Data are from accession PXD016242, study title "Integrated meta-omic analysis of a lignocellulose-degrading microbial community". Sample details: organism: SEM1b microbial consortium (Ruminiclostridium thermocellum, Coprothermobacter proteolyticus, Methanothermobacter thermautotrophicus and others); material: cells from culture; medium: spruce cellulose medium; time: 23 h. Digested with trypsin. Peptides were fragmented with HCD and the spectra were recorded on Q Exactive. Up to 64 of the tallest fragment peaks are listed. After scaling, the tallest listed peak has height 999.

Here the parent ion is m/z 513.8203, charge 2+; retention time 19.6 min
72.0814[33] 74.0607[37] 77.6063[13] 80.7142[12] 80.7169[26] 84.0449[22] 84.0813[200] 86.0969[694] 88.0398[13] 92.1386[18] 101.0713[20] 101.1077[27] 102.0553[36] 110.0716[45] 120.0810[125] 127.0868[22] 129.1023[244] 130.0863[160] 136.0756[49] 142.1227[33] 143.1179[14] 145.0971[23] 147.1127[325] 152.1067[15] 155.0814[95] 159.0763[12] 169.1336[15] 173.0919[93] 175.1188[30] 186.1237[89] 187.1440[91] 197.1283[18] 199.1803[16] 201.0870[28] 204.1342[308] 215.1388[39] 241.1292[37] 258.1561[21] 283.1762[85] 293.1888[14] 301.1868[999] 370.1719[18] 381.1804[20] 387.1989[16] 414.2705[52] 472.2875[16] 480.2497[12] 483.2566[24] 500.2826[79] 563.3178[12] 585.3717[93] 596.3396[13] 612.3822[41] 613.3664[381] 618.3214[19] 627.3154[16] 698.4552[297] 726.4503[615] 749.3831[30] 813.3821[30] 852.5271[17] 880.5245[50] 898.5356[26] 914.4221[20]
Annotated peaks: 301.1868 y3, 86.0969 imm L/I, 726.4503 b6, 613.3664 b5, 147.1127 y1, 204.1342 y2, 698.4552 a6, 129.1023 y1-H2O, 84.0813 imm K-NH3, 130.0863 y1-NH3, 155.0814 int(PG), 585.3717 a5, 186.1237 y2-H2O, 283.1762 y3-H2O, 500.2826 b4, 414.2705 y4, 880.5245 b8, 241.1292 b2-NH3, 74.0607 a1, 102.0553 imm E, 101.1077 imm K, 483.2566 b4-NH3, 84.0449 imm E-H2O, 127.0868 int(PG-CO), 258.1561 b2, 370.1719 b3-NH3, 852.5271 a8, 472.2875 a4, 387.1989 b3, 596.3396 b5-NH3
Ranking:
1) TRELIIPGK [near certain, 99%]
Mods: none | Molecular formula: C46H83N13O13 | Monoisotopic mass: 1025.6233 Da | Bond coverage: 7 of 8 | Protein: Corrinoid/iron-sulfur protein large subunit (acsC, F4LVQ0) | Species: Tepidanaerobacter acetatoxydans | Order taken from the database: T1-R2